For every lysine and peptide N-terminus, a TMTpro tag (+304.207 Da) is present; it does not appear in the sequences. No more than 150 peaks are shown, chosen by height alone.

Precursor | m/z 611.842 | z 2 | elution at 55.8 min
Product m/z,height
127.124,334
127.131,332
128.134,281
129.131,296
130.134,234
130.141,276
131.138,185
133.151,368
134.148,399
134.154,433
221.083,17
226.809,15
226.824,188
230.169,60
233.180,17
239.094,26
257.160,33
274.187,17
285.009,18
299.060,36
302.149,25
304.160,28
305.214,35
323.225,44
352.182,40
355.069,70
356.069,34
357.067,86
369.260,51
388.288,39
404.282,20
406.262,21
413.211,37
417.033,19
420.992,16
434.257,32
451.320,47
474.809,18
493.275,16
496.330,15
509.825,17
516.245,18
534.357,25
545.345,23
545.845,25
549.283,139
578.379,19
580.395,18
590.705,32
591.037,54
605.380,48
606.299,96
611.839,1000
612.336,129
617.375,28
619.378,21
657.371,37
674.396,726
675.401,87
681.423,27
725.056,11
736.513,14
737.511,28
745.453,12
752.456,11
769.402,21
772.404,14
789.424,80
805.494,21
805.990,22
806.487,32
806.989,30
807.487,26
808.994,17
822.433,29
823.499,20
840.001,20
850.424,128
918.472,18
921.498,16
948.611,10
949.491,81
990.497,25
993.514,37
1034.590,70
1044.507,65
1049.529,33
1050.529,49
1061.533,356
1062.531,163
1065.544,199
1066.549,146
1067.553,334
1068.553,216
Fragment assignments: y(2) +VR (274.187), y(5) +PFV (617.375), y(6) +G (674.396), y(7) +D (789.424), b(1) +E (434.257), b(2) +D (549.283), b(3) +G (606.299), b(5) +PF (850.424), b(6) +V (949.491), y(2)-NH3 (257.160), y(6)-NH3 (657.371), y(7)-NH3 (772.404), a(1) (406.262), a(5) (822.433), a(6) (921.498), p++ (611.839), int(GPF) (302.149), whole tag (305.214), reporter ion (127.124), reporter ion (127.131), reporter ion (128.134), reporter ion (129.131), reporter ion (130.134), reporter ion (130.141), reporter ion (131.138), reporter ion (133.151), reporter ion (134.148), reporter ion (134.154), p++ iso1 (612.336), y(6) iso1 (675.401)
Best hit: EDGPFVVR
Conf.: 95%
Mods: only the fixed ones
Chemical formula: C49[13C]7H88N12[15N]2O16
Calculated monoisotopic mass: 1221.6678 Da
Share of listed intensity explained: 64%
Cleavages seen: 5 of 7
Neutral mass: 1221.669 Da
Order not shown by the fragments: P4-F5, V7-R8

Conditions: Protein digestion was performed with trypsin. Instrument = Orbitrap Fusion Lumos.